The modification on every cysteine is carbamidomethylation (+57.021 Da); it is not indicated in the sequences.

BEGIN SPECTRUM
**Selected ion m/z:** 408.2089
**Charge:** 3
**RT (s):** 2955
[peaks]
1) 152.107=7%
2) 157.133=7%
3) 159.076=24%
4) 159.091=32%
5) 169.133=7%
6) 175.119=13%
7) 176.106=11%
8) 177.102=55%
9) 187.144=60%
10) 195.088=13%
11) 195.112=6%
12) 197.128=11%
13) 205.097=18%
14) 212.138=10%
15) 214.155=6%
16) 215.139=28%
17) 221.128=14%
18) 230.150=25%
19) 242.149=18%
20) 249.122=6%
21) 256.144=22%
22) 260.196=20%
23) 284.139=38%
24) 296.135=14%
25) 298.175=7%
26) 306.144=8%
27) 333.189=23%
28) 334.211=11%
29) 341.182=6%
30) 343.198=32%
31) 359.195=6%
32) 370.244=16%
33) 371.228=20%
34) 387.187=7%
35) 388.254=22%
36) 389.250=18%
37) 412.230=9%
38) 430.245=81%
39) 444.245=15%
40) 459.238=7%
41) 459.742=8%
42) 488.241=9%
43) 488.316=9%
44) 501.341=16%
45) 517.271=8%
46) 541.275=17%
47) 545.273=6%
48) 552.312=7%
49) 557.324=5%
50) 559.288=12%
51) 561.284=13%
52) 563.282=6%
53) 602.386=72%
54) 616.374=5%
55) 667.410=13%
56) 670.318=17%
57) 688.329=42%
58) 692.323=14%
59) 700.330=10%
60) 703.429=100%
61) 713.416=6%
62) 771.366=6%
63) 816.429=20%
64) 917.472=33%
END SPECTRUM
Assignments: 333.189 (y2 +WK), 430.245 (y3 +P), 559.288 (y4 +E), 688.329 (y5 +E), 816.429 (y6 +K), 917.472 (y7 +T), 459.238 (y7^2), 561.284 (y9^2 +GF), 159.076 (b2 +TG), 306.144 (b3 +F), 541.275 (y4-18), 670.318 (y5-18), 517.271 (b5-18), 387.187 (internal KEE), 159.091 (immonium W), 459.742 (y7^2+i)
Best candidate: TGFTKEEPWK, high, 99%
Calculated monoisotopic mass: 1221.6030 Da; Share of listed intensity explained: 29%; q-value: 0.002; Protein match: Nitrite oxidoreductase beta subunit (nxrB, U6BKS5); Neutral mass: 1221.605 Da

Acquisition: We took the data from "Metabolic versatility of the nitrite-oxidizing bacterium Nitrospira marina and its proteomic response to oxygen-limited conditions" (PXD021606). Species of origin: Nitrospira marina Nb-295. Sample details: strain: Nb-295; material: cells. Peptides were generated by digestion with trypsin. Measured on Q Exactive.